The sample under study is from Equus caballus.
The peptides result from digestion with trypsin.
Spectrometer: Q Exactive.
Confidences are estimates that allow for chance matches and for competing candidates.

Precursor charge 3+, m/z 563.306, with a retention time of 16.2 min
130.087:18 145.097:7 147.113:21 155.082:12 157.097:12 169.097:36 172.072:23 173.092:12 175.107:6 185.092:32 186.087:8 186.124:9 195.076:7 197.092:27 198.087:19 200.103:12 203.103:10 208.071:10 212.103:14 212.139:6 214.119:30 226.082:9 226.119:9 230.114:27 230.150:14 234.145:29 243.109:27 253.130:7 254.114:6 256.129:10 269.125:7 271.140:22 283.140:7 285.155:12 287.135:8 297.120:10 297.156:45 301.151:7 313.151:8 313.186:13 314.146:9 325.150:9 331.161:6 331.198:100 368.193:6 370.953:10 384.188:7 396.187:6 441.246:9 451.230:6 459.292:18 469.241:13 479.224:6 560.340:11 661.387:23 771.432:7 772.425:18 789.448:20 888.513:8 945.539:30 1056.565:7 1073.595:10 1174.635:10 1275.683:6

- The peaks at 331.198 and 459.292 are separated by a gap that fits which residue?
  A gap of 128.094 fits lysine (K), residue mass 128.095.

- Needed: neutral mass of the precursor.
  1686.896 Da, found by subtracting 1.00728 from the m/z and multiplying the difference by 3.

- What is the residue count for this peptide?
  Number of residues: 17.

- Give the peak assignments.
  331.198: y3; 185.092: PS internal; 214.119: b2; 945.539: y9; 234.145: y2; 243.109: NGA internal; 197.092: b2-17; 230.114: TQ internal; 172.072: NG internal; 661.387: y6; 271.140: b3; 147.113: y1; 789.448: y7; 459.292: y4; 130.087: y1-17; 772.425: y7-17; 230.150: y4^2+; 212.103: TQ-18 internal; 313.186: y3-18; 200.103: GAA internal; 173.092: AT internal; 155.082: AT-18 internal; 285.155: QGV internal; 157.097: y3-18^2+; 560.340: y5; 203.103: TT internal; 1073.595: y10; 1174.635: y11; 325.150: b4-17; 314.146: NGAA internal; 186.124: a2; 888.513: y8; 186.087: QG internal; 313.151: TTQ-18 internal; 287.135: TQG internal; 145.097: AT-28 internal; 1056.565: y10-17; 253.130: b3-18; 301.151: GAAT internal; 771.432: y7-18; 269.125: TQG-18 internal; 175.107: TT-28 internal; 396.187: b5-17; 331.161: TTQ internal; 254.114: b3-17; 1275.683: y12

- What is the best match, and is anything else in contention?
  VNGAATTQGVQTTKPSK, firm, 99%

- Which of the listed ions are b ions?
  b2 and b3.

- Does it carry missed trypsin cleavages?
  No site was missed.

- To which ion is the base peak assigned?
  The ion y3 accounts for m/z 331.198: the last 3 residues (PSK), charge 1+.